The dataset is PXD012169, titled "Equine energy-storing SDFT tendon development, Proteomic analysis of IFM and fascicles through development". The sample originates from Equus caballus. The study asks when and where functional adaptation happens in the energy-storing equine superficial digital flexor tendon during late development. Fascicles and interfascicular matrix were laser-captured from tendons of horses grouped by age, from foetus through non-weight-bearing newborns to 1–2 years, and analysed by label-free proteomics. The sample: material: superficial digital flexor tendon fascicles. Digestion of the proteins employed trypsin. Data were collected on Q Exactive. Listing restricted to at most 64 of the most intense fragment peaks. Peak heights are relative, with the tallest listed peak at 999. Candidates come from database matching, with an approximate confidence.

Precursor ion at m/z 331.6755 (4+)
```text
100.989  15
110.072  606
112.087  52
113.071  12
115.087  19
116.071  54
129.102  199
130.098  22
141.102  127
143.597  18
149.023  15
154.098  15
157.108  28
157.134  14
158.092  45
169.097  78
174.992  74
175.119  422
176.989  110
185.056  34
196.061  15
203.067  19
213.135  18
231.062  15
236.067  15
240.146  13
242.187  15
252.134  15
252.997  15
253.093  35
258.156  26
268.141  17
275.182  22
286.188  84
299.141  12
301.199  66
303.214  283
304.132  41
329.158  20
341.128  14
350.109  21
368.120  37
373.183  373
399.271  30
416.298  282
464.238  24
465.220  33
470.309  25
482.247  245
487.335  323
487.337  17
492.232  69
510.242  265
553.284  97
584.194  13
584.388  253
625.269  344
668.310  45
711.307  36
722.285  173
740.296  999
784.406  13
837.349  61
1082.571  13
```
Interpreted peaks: 175.12 [y(1)]; 303.21 [y(2)]; 416.30 [y(3)]; 487.34 [y(4)]; 584.39 [y(5)]; 258.16 [b(2)]; 373.18 [b(3)]; 510.24 [b(4)]; 625.27 [b(5)]; 740.30 [b(6)]; 837.35 [b(7)]; 157.11 [y(1)-H2O]; 158.09 [y(1)-NH3]; 286.19 [y(2)-NH3]; 143.60 [y(2)-NH3++]; 399.27 [y(3)-NH3]; 470.31 [y(4)-NH3]; 240.15 [b(2)-H2O]; 492.23 [b(4)-H2O]; 304.13 [b(5)-H2O++]; 722.29 [b(6)-H2O]; 482.25 [a(4)]; 141.10 [internal PA-CO]; 169.10 [internal PA]; 203.07 [internal DD-CO]; 231.06 [internal DD]; 242.19 [internal LK]; 253.09 [internal DH]; 368.12 [internal DHD]; 110.07 [Imm-H]; 112.09 [Imm-R-NH3]
What it could be:
  RTDHDDPALKR | very strong
Mods: none
Molecular formula: C54H90N20O19
Monoisotopic mass: 1322.6691 Da
Precursor error: +2.9 ppm
Matched intensity: 83%
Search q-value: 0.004
Species: Equus caballus
Observed mass: 1322.673 Da
Residues whose order the peaks leave open: R1-T2